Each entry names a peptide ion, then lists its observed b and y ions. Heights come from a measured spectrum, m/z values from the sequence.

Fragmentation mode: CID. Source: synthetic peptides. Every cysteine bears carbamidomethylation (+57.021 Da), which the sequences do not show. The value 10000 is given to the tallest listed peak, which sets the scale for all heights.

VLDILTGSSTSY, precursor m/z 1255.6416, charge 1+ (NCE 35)
BEGIN PEAKS
(370.161) 107 (y3)
(441.271) 566 (b4)
(457.193) 181 (y4)
(544.225) 220 (y5)
(554.355) 866 (b5)
(601.246) 581 (y6)
(655.403) 2445 (b6)
(702.294) 6152 (y7)
(712.424) 2378 (b7)
(799.456) 6548 (b8)
(815.378) 4348 (y8)
(886.488) 3625 (b9)
(928.462) 972 (y9)
(987.536) 4426 (b10)
(1043.489) 584 (y10)
(1074.568) 10000 (b11)
(1156.573) 240 (y11)
END PEAKS

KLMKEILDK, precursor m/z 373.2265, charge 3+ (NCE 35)
BEGIN PEAKS
(121.597) 5 (b2++)
(147.113) 2094 (y1)
(187.117) 54 (b3++)
(188.116) 70 (y3++)
(242.186) 314 (b2)
(244.658) 618 (y4++)
(251.165) 183 (b4++)
(262.140) 2467 (y2)
(309.179) 358 (y5++)
(315.686) 661 (b5++)
(372.228) 2 (b6++)
(373.226) 55 (y6++)
(373.227) 55 (b3)
(375.224) 250 (y3)
(428.770) 413 (b7++)
(438.747) 3809 (y7++)
(486.283) 4712 (b8++)
(488.308) 2227 (y4)
(495.289) 10000 (y8++)
(501.322) 1355 (b4)
(617.350) 858 (y5)
(630.364) 136 (b5)
(743.448) 103 (b6)
(745.445) 538 (y6)
(856.532) 17 (b7)
(876.486) 35 (y7)
END PEAKS

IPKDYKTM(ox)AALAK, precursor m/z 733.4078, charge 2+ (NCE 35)
BEGIN PEAKS
(211.144) 63 (b2)
(218.150) 137 (y2)
(331.234) 304 (y3)
(339.239) 1004 (b3)
(361.199) 95 (y7++)
(373.216) 18 (b6++)
(402.271) 173 (y4)
(423.740) 7 (b7++)
(425.247) 78 (y8++)
(454.266) 914 (b4)
(473.308) 276 (y5)
(497.257) 55 (b8++)
(532.776) 216 (b9++)
(564.292) 587 (y10++)
(568.294) 637 (b10++)
(617.329) 885 (b5)
(620.344) 328 (y6)
(624.836) 896 (b11++)
(628.339) 6748 (y11++)
(660.355) 1370 (b12++)
(676.866) 10000 (y12++)
(721.391) 1111 (y7)
(745.424) 515 (b6)
(846.472) 163 (b7)
(849.486) 817 (y8)
(993.507) 170 (b8)
(1012.550) 1975 (y9)
(1064.544) 963 (b9)
(1127.577) 2279 (y10)
(1135.582) 770 (b10)
(1248.666) 741 (b11)
(1255.672) 1242 (y11)
(1319.703) 811 (b12)
(1352.724) 82 (y12)
END PEAKS

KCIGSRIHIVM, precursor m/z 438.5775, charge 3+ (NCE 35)
BEGIN PEAKS
(145.070) 1 (b2++)
(150.058) 1489 (y1)
(230.123) 4 (b4++)
(249.127) 1136 (y2)
(250.138) 99 (y4++)
(289.133) 28 (b2)
(351.689) 85 (b6++)
(362.211) 105 (y3)
(408.231) 85 (b7++)
(428.247) 89 (y7++)
(456.758) 35 (y8++)
(459.238) 35 (b4)
(476.761) 4565 (b8++)
(499.270) 38 (y4)
(513.300) 163 (y9++)
(533.303) 10000 (b9++)
(546.270) 42 (b5)
(582.837) 9946 (b10++)
(593.315) 1711 (y10++)
(612.354) 12 (y5)
(702.372) 13 (b6)
(815.456) 22 (b7)
(912.508) 28 (y8)
(952.515) 18 (b8)
(1065.599) 2 (b9)
END PEAKS

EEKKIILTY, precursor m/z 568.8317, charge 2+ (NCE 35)
BEGIN PEAKS
(182.081) 4385 (y1)
(258.145) 560 (b4++)
(259.092) 1250 (b2)
(283.129) 10000 (y2)
(371.229) 355 (b6++)
(375.742) 26 (y6++)
(387.187) 466 (b3)
(396.213) 3557 (y3)
(439.789) 6987 (y7++)
(478.295) 7275 (b8++)
(504.310) 5342 (y8++)
(509.297) 1090 (y4)
(515.282) 651 (b4)
(622.381) 505 (y5)
(628.366) 1110 (b5)
(741.451) 2316 (b6)
(750.476) 2487 (y6)
(854.535) 5815 (b7)
(878.571) 3782 (y7)
(955.582) 1589 (b8)
END PEAKS

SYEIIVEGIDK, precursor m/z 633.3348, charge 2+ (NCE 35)
BEGIN PEAKS
(251.103) 2323 (b2)
(262.140) 1072 (y2)
(281.148) 2 (y5++)
(375.224) 569 (y3)
(380.145) 3865 (b3)
(387.224) 75 (y7++)
(432.245) 5278 (y4)
(443.766) 25 (y8++)
(493.229) 4719 (b4)
(508.287) 605 (y9++)
(561.288) 4238 (y5)
(589.819) 327 (y10++)
(606.313) 4712 (b5)
(660.356) 8501 (y6)
(705.382) 2664 (b6)
(773.440) 10000 (y7)
(834.424) 3669 (b7)
(886.524) 5615 (y8)
(891.446) 827 (b8)
(1004.530) 1997 (b9)
(1015.567) 6133 (y9)
(1119.557) 508 (b10)
(1178.630) 12 (y10)
END PEAKS

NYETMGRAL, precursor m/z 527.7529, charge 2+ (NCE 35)
BEGIN PEAKS
(203.139) 1323 (y2)
(274.155) 15 (y5++)
(278.114) 5630 (b2)
(359.240) 835 (y3)
(389.200) 368 (y7++)
(407.156) 4658 (b3)
(416.262) 6523 (y4)
(426.687) 1792 (b7++)
(462.206) 6230 (b8++)
(470.731) 2761 (y8++)
(508.204) 2209 (b4)
(547.302) 3496 (y5)
(639.244) 1339 (b5)
(648.350) 8394 (y6)
(696.266) 307 (b6)
(777.392) 10000 (y7)
(852.367) 3096 (b7)
(923.404) 1686 (b8)
(940.456) 69 (y8)
END PEAKS